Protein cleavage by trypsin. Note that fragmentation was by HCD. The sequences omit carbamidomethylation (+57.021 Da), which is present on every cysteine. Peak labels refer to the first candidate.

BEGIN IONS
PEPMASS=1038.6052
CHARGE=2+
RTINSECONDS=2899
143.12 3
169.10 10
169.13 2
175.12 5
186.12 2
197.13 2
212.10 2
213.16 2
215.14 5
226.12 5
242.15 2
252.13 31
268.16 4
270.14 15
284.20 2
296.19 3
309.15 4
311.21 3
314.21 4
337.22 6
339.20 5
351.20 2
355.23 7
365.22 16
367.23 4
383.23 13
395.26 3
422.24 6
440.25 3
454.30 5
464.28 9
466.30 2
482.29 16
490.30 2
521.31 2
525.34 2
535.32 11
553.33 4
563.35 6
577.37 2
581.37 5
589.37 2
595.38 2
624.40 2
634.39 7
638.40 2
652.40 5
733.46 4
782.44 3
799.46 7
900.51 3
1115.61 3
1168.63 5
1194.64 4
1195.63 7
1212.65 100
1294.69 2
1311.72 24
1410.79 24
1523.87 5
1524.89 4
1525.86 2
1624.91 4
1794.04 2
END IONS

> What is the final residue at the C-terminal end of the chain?
The residue is arginine (R).

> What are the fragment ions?
- 175.12: y1
- 799.46: y7
- 900.51: y8
- 1115.61: y10
- 1212.65: y11
- 1311.72: y12
- 1410.79: y13
- 1523.87: y14
- 1624.91: y15
- 284.20: b3
- 553.33: b6
- 782.44: y7-NH3
- 1194.64: y11-H2O
- 1195.63: y11-NH3
- 1294.69: y12-NH3
- 535.32: b6-H2O
- 143.12: a2
- 525.34: a6
- 169.10: int PA
- 169.13: int VP-CO
- 197.13: int VP
- 212.10: int PN
- 213.16: int IV
- 215.14: int TI
- 252.13: int PAT-H2O
- 268.16: int GIP
- 270.14: int PAT
- 296.19: int VVP
- 314.21: int TIV
- 339.20: int GIPA
- 383.23: int IPAT
- 482.29: int PATIV
- 581.37: int PATIVV
- 1524.89: y14 M+1

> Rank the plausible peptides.
* LGIPATIVVPNTTPALTIER [near certain]